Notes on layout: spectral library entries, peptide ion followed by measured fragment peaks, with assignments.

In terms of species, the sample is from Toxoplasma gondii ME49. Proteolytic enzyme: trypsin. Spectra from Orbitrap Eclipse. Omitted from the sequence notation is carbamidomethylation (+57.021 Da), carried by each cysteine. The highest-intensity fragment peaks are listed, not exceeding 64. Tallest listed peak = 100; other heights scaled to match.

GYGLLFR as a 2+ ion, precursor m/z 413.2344
[605.378] 100 [y5]
[193.097] 90 [a2]
[136.076] 83 [immonium Y]
[435.272] 27 [y3]
[86.096] 27 [immonium L/I]
[175.119] 20 [y1]
[305.161] 14 [y2-NH3]
[221.093] 13 [b2]
[322.188] 12 [y2]
[548.357] 11 [y4]
[120.081] 11 [immonium F]
[278.114] 9 [b3]
[284.198] 7 [internal GLL]
[404.230] 6 [parent-H2O 2+]
[143.118] 6 [internal GL-CO]
[418.245] 6 [y3-NH3]
[158.093] 5 [y1-NH3]
[261.160] 5 [internal LF]
[72.081] 4
[233.165] 4 [internal LF-CO]
[588.351] 4 [y5-NH3]
[84.081] 4
[171.113] 4 [internal GL]
[110.071] 3
[190.098] 3
[199.181] 3 [internal LL-CO]
[239.176] 3
[129.102] 2
[116.070] 2
[84.044] 2
[201.124] 2
[203.119] 2
[615.364] 2
[189.023] 2
[229.117] 1
[115.087] 1
[363.204] 1
[112.086] 1 [immonium R-NH3]
[185.166] 1
[147.112] 1
[400.232] 1
[227.176] 1 [internal LL]
[570.338] 1
[345.196] 1
[91.054] 1
[107.049] 1
[101.071] 1
[207.035] 1
[119.049] 1
[262.155] 1
[227.104] 1
Reliability: confident

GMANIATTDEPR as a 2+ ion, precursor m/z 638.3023
[1076.568] 100
[777.418] 92
[789.377] 87 [y7]
[315.131] 65
[776.420] 56
[175.119] 53 [y1]
[200.103] 50
[136.075] 43
[235.145] 41
[890.507] 37
[183.076] 36
[718.342] 35 [y6]
[621.323] 31
[961.547] 31
[477.228] 31
[621.875] 30
[576.299] 29
[902.477] 27
[756.418] 26
[1013.465] 26
[386.168] 26
[709.053] 26
[272.171] 25 [y2]
[675.369] 23
[284.125] 23
[1016.534] 22
[345.175] 21
[110.071] 21
[732.739] 21
[666.040] 19
[189.069] 19 [b2]
[756.749] 18
[147.113] 18
[401.210] 17 [y3]
[362.205] 17
[889.504] 17
[141.102] 16
[960.536] 16
[89.070] 16
[732.404] 16
[701.397] 16
[129.102] 15
[647.847] 15
[794.751] 15
[733.077] 15
[203.565] 13
[193.723] 13
[173.867] 12
[201.123] 12
[159.091] 12
[113.071] 11
[137.797] 10
[120.081] 9
[95.195] 7
[99.172] 7
[102.709] 7
Reliability: confident